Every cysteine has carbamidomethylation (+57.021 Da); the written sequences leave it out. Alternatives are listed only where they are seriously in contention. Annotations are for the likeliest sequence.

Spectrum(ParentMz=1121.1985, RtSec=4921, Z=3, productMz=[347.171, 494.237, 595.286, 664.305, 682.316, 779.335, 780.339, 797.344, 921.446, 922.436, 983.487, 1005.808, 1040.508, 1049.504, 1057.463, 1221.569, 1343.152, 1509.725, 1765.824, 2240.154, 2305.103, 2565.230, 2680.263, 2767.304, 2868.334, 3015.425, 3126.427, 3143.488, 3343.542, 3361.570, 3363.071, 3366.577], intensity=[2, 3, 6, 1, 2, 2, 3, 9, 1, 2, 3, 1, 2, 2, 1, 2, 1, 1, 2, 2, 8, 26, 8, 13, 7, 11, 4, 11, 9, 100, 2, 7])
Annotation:
921.446 y9
1765.824 y16
983.487 y18^2
2305.103 y21
2565.230 y23
2680.263 y24
2767.304 y25
2868.334 y26
3015.425 y27
1005.808 y27^3
3143.488 y28
347.171 b3
494.237 b4
595.286 b5
682.316 b6
797.344 b7
1057.463 b9
3126.427 y28-NH3
664.305 b6-H2O
779.335 b7-H2O
3361.570 p
What it could be:
1. AFQFTSDPYPEISIHCSLFVTPEDAGPAHK, probability 90%
Molecular formula: C153H221N37O47S; Calculated monoisotopic mass: 3360.5761 Da; Mass error: -0.7 ppm; Protein: Zona pellucida sperm-binding protein 3 (si:ch211-67f13.7, A0A8C9X1A7); Position in protein: 320-349; Observed mass: 3360.574 Da; Order not shown by the fragments: A1-F2, P8-Y9, P10-I12, S13-I14, H15-T21, P22-K30

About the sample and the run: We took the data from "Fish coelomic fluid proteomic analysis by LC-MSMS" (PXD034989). The protease here was trypsin. The measurements were made on timsTOF Pro.